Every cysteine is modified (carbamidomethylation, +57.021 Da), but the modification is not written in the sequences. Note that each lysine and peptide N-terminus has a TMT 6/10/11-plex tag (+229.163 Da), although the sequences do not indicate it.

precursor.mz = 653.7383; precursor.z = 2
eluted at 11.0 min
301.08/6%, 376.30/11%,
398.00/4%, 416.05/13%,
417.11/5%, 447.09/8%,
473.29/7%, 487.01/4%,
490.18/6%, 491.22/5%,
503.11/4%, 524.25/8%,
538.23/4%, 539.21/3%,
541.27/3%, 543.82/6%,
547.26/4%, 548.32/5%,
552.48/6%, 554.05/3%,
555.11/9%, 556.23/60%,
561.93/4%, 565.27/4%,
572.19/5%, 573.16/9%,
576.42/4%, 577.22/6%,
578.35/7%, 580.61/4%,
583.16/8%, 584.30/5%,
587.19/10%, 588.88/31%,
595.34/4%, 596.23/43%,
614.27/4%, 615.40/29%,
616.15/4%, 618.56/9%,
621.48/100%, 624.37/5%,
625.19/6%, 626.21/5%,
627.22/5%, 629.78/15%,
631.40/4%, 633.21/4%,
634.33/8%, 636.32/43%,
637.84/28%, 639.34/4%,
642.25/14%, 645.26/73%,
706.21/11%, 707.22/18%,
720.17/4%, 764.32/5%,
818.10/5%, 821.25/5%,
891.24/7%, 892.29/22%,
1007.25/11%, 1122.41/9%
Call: MESEGGADDS[Phospho] - moderate
Annotated peaks:
301.08,y2
416.05,y3
487.01,y4
490.18,b2
577.22,b3
706.21,b4
398.00,y3-H2O
503.11,y6-H3PO4
583.16,y6-H2O
417.11,y3+i

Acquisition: The sample analysed here came from Homo sapiens. Conditions of this sample: strain: HEK293T; material: cells; extract: phosphopeptide enrichment (Fe-NTA); fraction: 1. Digestion enzyme: trypsin. MS/MS on Orbitrap Fusion Lumos, fragmentation by CID. Fragments were measured at unit resolution, so match them within 0.5 m/z.